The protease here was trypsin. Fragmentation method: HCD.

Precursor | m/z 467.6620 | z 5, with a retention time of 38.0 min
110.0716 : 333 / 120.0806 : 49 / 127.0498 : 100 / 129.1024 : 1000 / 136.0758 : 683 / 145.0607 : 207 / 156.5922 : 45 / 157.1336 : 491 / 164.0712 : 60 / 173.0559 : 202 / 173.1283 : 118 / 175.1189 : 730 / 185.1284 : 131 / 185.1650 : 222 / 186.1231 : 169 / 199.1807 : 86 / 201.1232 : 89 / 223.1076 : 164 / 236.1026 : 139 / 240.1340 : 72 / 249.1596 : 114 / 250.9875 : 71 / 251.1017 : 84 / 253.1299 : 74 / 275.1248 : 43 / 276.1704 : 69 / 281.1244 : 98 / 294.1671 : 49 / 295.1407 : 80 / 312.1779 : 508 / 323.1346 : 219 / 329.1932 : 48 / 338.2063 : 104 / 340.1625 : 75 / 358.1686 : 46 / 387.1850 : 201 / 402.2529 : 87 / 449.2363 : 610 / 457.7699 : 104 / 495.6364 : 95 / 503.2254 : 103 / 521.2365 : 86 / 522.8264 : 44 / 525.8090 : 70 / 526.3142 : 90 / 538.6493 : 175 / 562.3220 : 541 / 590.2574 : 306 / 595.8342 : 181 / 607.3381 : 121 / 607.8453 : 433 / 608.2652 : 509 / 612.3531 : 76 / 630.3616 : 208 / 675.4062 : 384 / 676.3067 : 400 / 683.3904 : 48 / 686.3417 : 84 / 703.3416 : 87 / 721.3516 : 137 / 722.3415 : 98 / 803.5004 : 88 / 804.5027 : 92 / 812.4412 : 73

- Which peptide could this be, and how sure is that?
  {"DGGKYSLEQRGVLQKLIHHR": 0.99}

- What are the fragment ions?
  110.0716 is Imm-H, 136.0758 is Imm-Y, 145.0607 is a(2), 156.5922 is y(2)²⁺, 173.0559 is b(2), 173.1283 is int SL-CO, 175.1189 is y(1), 186.1231 is int GK, 201.1232 is int SL, 223.1076 is int YS-CO, 251.1017 is int YS, 275.1248 is int HH, 294.1671 is y(2)-H2O, 312.1779 is y(2), 338.2063 is y(5)²⁺, 340.1625 is b(4)-H2O, 358.1686 is b(4), 402.2529 is y(6)²⁺, 449.2363 is y(3), 457.7699 is y(7)-NH3²⁺, 495.6364 is y(12)³⁺, 503.2254 is b(5)-H2O, 521.2365 is b(5), 522.8264 is y(8)²⁺, 538.6493 is y(13)³⁺, 562.3220 is y(4), 590.2574 is b(6)-H2O, 608.2652 is b(6), 675.4062 is y(5), 703.3416 is b(7)-H2O, 721.3516 is b(7), 803.5004 is y(6), 804.5027 is y(6) isotope